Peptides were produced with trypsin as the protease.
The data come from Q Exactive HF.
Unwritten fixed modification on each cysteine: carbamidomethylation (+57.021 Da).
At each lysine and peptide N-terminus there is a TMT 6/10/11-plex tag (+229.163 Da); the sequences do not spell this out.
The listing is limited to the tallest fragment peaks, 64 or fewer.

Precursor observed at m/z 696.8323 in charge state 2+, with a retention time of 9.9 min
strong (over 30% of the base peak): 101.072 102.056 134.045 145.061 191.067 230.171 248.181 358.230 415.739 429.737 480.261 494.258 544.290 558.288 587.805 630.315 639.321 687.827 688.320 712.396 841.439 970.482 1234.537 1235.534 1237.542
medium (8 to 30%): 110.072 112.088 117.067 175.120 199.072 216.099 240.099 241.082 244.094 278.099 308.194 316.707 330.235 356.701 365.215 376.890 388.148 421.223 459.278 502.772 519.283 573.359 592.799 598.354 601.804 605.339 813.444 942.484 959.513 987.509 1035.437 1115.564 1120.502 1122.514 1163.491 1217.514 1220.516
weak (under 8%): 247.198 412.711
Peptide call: QTRNEEQSGD
Chance of being right: 99%
Competing matches: none close
Elemental formula: C51[13C]4H90N17[15N]O24
Precursor mass error: +1.5 ppm
Intensity explained: 53%
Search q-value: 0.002
Precursor neutral mass: 1391.650 Da
Cleavage: one end was not made by the enzyme
Fragment annotation: {"134.05": "y1", "191.07": "y2", "278.10": "y3", "1035.44": "y9", "358.23": "b1", "459.28": "b2", "429.74": "b5++", "987.51": "b6", "494.26": "b6++", "1115.56": "b7", "558.29": "b7++", "601.80": "b8++", "630.32": "b9++", "388.15": "y4-H2O", "598.35": "b3-NH3", "712.40": "b4-NH3", "841.44": "b5-NH3", "421.22": "b5-NH3++", "970.48": "b6-NH3", "592.80": "b8-H2O++", "330.24": "a1", "959.51": "a6", "687.83": "p-H2O++", "688.32": "p-NH3++", "117.07": "int. SG-CO", "145.06": "int. SG", "216.10": "int. QS", "244.09": "int. NE", "101.07": "immonium Q", "102.06": "immonium E", "112.09": "immonium R-NH3", "230.17": "intact tag"}